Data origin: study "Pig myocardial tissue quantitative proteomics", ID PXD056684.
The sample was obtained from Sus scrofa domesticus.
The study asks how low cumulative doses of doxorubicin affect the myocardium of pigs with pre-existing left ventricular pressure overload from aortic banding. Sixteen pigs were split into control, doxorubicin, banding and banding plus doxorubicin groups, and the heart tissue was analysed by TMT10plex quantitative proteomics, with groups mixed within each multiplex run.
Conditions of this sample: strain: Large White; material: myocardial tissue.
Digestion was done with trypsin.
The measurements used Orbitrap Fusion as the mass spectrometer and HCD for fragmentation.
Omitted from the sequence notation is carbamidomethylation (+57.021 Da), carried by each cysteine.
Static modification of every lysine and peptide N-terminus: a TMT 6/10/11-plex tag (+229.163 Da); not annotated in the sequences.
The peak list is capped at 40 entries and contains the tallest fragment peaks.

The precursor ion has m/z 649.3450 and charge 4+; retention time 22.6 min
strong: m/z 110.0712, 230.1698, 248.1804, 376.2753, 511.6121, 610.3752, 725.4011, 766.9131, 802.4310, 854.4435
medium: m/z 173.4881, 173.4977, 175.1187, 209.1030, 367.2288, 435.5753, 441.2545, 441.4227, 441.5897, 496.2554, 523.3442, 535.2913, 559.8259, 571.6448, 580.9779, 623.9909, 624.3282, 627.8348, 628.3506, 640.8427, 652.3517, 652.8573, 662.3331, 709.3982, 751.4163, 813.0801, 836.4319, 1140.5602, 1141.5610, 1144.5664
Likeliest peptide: HQEHKGEIDAHEDSFK (confidence 0.99)
Mods: only the fixed ones
Molecular formula: C105[13C]12H179N28[15N]3O35
Matched intensity: 76%
Bond coverage: 12 of 15
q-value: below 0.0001
From protein: Spectrin alpha chain, non-erythrocytic 1 (SPTAN1, A0A0B8RZ36)
Protein positions: 403-418
Species: Sus scrofa
Measured neutral mass: 2593.351 Da
Stretches of unproven order: Q2-E3, H4-K5, G6-E7
Fragment ions: imm(H) 110.0712; internal AH 209.1030; cleaved tag 230.1698; b1+ 367.2288; y1+ 376.2753; b7+++ 435.5753; y6++ 496.2554; b9+++ 511.6121; y2+ 523.3442; b10+++ 535.2913; b5++ 559.8259; b11+++ 580.9779; y3+ 610.3752; b12+++ 623.9909; b3+ 624.3282; b7++ 652.8573; b13+++ 662.3331; b8++ 709.3982; y4+ 725.4011; b9++ 766.9131; b10++ 802.4310; y5-H2O+ 836.4319; y5+ 854.4435